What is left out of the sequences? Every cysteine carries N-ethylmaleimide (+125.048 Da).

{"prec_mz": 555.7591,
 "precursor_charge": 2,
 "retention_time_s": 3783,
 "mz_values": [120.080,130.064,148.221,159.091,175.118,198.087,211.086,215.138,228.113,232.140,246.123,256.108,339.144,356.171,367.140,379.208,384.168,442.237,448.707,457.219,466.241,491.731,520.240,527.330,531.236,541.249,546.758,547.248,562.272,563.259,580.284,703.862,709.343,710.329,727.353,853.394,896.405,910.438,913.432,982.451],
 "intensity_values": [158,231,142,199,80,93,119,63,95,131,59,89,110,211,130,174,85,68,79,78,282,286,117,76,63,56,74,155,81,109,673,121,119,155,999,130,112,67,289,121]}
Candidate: GAS(-18.01)WFNSFGR (prob. 90%)
PTMs: dehydration on S3; Theoretical neutral mass: 1109.5043 Da; Error: -0.6 ppm; Share of listed intensity explained: 77%; Bonds covered: 8 of 9; Measured neutral mass: 1109.504 Da; Stretches of unproven order: G1-A2
Annotation: 120.080: imm F; 159.091: imm W; 175.118: y1+; 198.087: b3+; 228.113: int. S(-18.01)W-CO; 232.140: y2+; 256.108: int. S(-18.01)W; 356.171: a4+; 379.208: y3+; 384.168: b4+; 448.707: y7-NH3++; 457.219: y7++; 466.241: y4+; 491.731: y8++; 531.236: b5+; 546.758: precursor-H2O++; 547.248: precursor-NH3++; 562.272: y5-H2O+; 563.259: y5-NH3+; 580.284: y5+; 709.343: y6-H2O+; 710.329: y6-NH3+; 727.353: y6+; 896.405: y7-NH3+; 913.432: y7+; 982.451: y8+

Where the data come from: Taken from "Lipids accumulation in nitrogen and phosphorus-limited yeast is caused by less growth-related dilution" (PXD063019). Species in the dataset: Yarrowia lipolytica and Rhodotorula toruloides. The sample: strain: IFO0880; material: cells; method: label-free data-dependent acquisition, Orbitrap Fusion Lumos. The proteins had been digested by trypsin. Fragment ions were generated by HCD.